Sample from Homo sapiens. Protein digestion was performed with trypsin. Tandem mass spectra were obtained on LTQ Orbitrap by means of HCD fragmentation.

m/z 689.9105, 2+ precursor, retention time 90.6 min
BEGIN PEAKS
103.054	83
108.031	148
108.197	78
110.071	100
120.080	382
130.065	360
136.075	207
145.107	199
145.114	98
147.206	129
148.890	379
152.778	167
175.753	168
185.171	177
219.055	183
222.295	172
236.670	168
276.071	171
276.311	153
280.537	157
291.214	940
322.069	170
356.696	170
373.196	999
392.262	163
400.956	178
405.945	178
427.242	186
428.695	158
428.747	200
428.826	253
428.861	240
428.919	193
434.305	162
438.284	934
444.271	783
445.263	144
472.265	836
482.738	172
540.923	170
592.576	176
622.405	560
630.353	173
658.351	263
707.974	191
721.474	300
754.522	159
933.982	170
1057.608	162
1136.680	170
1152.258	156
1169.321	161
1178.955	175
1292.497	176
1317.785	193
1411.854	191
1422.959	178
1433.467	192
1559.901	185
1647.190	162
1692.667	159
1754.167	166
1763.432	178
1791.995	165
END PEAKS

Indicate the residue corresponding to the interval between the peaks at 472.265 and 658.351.
The gap amounts to 186.086; the matching residue is tryptophan (W) at residue mass 186.079.

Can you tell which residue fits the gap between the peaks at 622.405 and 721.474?
The gap comes to 99.069. The residue that fits is valine (V), residue mass 99.068.

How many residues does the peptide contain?
10 amino acid residues.

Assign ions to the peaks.
y1 +K(+144.10) (291.214), y2 +F (438.284), y4 +AL (622.405), y5 +V (721.474), b3 +(+144.10)-GGN (373.196), b4 +V (472.265), b5 +W (658.351), a4 (444.271), a5 (630.353), immonium F (120.080)

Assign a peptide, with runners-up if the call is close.
(+144.10)-GGNVWVALFK(+144.10) - confident